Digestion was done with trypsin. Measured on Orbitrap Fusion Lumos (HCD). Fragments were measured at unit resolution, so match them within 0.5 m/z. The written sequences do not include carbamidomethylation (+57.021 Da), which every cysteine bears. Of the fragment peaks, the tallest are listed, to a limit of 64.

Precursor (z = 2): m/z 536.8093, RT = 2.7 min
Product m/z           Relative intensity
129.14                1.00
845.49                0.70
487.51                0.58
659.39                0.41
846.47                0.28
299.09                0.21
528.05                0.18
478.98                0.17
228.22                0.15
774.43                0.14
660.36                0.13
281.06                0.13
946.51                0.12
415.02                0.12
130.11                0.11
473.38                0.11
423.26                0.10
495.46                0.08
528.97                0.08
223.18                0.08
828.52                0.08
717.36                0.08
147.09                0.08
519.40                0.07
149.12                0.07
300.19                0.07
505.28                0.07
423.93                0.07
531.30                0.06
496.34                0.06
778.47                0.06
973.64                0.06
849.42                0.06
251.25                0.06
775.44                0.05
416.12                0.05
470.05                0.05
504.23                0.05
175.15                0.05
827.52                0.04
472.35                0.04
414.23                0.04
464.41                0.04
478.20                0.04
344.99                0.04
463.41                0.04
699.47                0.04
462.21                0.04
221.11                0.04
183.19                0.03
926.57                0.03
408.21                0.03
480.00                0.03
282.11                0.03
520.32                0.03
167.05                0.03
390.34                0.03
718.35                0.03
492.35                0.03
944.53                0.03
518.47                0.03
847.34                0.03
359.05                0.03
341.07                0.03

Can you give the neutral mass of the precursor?
1071.604 Da, where the mass equals 2 times (m/z − 1.00728).

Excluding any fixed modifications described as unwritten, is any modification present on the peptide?
No.

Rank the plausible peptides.
VKADLRNEK, very strong

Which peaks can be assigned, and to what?
  129.14 y(1)-H2O+
  147.09 y(1)+
  228.22 b(2)+
  299.09 b(3)+
  414.23 b(4)+
  423.26 y(7)++
  487.51 y(8)++
  528.05 p-H2O++
  659.39 y(5)+
  660.36 y(5)+ iso1
  774.43 y(6)+
  775.44 y(6)+ iso1
  827.52 y(7)-H2O+
  828.52 y(7)-NH3+
  845.49 y(7)+
  846.47 y(7)+ iso1
  926.57 b(8)+
  973.64 y(8)+

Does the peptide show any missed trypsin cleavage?
2 (after K2 and R6).

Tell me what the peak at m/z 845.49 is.
The signal at m/z 845.49 is annotated y(7)+: the last 7 residues (ADLRNEK), charge 1+.

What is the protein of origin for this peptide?
Threonine--tRNA ligase (thrS, Q8XE27), residues 569 to 577.